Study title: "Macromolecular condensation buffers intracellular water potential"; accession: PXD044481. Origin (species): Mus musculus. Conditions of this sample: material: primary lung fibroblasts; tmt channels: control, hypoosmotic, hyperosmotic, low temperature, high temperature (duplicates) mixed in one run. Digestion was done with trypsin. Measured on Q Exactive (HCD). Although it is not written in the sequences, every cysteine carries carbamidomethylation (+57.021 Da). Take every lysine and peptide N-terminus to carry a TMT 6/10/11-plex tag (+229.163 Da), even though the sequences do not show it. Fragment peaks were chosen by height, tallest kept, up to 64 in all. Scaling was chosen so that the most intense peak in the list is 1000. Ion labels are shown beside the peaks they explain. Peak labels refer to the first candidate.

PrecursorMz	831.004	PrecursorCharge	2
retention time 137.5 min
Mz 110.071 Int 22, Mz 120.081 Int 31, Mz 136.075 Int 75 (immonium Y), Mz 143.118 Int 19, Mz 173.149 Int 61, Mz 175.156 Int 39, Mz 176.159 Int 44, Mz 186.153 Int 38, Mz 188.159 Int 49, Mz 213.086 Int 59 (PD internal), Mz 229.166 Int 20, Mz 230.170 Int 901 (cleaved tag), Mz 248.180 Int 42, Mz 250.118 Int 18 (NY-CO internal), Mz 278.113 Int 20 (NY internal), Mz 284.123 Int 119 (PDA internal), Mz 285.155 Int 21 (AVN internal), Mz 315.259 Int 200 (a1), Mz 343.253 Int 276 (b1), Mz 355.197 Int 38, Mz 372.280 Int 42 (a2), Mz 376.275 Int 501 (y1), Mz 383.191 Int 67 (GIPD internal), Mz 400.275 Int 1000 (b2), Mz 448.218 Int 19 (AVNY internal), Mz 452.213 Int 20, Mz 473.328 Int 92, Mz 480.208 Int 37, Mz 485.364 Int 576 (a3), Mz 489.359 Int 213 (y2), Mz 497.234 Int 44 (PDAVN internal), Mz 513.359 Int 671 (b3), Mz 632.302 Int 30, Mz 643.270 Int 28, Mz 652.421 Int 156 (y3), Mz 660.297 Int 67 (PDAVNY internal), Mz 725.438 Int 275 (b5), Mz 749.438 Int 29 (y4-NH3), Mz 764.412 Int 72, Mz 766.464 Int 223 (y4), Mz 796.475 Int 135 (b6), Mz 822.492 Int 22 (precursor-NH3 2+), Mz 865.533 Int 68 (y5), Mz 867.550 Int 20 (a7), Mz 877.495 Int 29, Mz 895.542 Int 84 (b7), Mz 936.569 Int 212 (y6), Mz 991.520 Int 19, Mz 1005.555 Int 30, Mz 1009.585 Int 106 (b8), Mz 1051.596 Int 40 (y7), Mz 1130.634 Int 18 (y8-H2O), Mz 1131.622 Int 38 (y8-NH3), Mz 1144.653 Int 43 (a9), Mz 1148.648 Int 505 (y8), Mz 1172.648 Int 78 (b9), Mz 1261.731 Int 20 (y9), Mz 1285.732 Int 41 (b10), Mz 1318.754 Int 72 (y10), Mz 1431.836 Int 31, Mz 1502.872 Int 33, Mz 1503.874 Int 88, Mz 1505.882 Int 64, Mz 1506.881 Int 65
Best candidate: LGIPDAVNYIK (very strong, 99%)
Calculated mass: 1659.9965 Da | Bonds covered: 10 of 10 | Source protein: E3 UFM1-protein ligase 1 (Ufl1, Q8CCJ3) | Location: 275-285 | Organism: Mus musculus | Precursor neutral mass: 1659.993 Da